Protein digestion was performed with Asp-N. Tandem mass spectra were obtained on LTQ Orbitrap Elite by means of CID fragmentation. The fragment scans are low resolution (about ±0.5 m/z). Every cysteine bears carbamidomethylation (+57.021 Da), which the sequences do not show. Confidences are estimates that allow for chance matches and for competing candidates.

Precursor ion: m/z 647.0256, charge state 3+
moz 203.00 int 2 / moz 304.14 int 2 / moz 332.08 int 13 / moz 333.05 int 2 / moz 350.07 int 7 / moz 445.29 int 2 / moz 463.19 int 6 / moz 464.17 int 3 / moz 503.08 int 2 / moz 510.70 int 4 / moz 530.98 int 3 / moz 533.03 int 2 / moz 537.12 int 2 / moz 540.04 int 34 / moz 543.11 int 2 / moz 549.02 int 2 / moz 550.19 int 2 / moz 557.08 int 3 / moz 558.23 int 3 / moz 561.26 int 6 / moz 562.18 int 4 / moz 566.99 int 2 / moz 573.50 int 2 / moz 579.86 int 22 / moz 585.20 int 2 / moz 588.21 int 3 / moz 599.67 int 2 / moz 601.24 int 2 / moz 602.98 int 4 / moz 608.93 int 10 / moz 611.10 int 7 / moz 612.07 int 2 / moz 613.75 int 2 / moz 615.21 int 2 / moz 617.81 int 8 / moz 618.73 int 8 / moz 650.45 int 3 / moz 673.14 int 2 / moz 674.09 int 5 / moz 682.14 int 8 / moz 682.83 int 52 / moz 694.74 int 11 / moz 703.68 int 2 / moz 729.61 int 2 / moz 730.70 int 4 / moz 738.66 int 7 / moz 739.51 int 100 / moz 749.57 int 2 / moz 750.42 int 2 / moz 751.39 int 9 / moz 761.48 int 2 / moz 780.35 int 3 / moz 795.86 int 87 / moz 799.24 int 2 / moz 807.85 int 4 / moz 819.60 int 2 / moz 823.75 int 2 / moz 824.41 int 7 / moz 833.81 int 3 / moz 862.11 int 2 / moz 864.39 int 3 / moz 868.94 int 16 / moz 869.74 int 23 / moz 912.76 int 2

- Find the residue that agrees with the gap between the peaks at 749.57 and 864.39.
  Delta = 114.82; match: aspartate (D) (residue mass 115.03).

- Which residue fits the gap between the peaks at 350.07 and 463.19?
  Observed difference: 113.12. Matching residue: leucine or isoleucine (L/I). Residue mass: 113.08.

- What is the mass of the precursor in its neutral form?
  Taking the proton mass 1.00728 off the m/z and then multiplying by 3 gives 1938.055 Da.

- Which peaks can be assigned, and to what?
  {"650.45": "y5", "749.57": "y6 +V", "864.39": "y7 +D", "682.83": "y11²⁺", "795.86": "y13²⁺ +LI", "868.94": "y14²⁺ +F", "579.86": "y14³⁺", "203.00": "b2 +DS", "350.07": "b3 +F", "463.19": "b4 +L", "332.08": "b3-H2O", "445.29": "b4-H2O", "608.93": "y15³⁺ or y10-H2O²⁺"}

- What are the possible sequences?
  DSFLIEITRDVLRYKA (99%)

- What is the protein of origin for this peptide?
  6-phosphogluconate dehydrogenase, decarboxylating (SPBC660.16, P78812), residues 232 to 247.

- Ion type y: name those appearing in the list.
  y5, y6, y7, y11, y13 and y14.

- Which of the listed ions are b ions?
  b2, b3 and b4.